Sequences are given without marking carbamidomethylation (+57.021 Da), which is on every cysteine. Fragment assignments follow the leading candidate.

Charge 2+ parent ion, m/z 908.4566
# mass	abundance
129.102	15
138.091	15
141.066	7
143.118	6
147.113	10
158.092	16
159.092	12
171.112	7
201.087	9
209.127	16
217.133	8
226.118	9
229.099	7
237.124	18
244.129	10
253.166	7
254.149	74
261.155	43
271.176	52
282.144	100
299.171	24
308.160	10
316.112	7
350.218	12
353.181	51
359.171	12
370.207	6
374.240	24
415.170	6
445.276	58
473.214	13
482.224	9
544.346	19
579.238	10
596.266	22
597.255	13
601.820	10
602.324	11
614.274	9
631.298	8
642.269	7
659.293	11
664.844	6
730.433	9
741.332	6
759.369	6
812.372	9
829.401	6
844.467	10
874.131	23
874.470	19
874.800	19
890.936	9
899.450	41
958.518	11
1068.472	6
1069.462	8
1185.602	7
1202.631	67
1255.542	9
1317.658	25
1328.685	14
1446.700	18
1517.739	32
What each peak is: nothing assigned
Best match: no confident match

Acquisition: Experimental condition: method: data-dependent acquisition. Proteins were cut into peptides with trypsin. Fragmented by HCD.